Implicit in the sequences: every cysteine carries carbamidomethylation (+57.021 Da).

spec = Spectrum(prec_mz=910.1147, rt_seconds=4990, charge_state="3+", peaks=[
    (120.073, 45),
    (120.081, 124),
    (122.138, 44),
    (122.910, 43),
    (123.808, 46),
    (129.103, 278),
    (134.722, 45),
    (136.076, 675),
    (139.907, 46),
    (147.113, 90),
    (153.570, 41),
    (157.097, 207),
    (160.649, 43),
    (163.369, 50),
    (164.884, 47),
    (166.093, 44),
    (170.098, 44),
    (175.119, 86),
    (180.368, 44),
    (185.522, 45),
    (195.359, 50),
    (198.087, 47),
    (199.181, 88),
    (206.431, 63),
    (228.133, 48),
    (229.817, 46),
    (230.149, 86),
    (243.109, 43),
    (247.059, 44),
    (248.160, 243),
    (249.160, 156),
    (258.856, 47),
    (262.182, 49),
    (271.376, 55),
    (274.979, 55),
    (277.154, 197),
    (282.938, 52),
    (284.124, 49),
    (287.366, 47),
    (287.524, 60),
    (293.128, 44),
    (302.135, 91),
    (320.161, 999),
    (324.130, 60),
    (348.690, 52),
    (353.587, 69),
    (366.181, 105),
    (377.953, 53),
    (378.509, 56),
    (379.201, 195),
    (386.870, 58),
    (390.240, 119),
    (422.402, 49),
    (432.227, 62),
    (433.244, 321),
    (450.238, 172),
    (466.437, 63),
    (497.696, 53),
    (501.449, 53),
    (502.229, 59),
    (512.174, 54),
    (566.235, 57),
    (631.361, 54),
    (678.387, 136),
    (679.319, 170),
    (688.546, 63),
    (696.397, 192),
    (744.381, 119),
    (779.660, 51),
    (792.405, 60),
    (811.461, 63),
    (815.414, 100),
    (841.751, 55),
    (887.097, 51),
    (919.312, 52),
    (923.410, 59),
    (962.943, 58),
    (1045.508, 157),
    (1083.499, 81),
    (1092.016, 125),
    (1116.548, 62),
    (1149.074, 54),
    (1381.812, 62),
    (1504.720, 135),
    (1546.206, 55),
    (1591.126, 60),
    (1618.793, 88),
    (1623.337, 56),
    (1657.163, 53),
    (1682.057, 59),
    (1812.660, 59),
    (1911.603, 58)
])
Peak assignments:
ion	m/z
y1	147.113
y2	248.160
y3	379.201
y4	450.238
y6	744.381
y7	815.414
y9	1045.508
y10	1116.548
y14	1504.720
y20++	1092.016
b1	157.097
b2	320.161
b3	433.244
y2-H2O	230.149
y4-H2O	432.227
y20-NH3++	1083.499
a1	129.103
int(IN)	228.133
int(NQ)	243.109
int(YL-CO)	249.160
int(YL)	277.154
int(TEA-H2O)	284.124
int(TEA)	302.135
int(GEH)	324.130
int(AFF)	366.181
int(YLI)	390.240
imm F	120.081
imm Y	136.076
Top hit: [Carbamyl]-LYLINQGEHLGTTEATEAFFAMTK, confident
Modified residues: carbamylation on the N-terminus; Elemental formula: C122H186N30O39S; From protein: Coatomer subunit gamma-1 (COPG1, Q9Y678); Organism: Homo sapiens; Residues the ladder does not order: N5-L10, G11-E14, T16-E17

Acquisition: In terms of species, the sample is from Homo sapiens. The sample: clinical group: histologically normal; time: adult; material: monocytes; extract: basic reversed-phase peptide fractionation; method: basic reversed-phase fractionation, LTQ Orbitrap Elite; fraction: 03. Frag. method: HCD.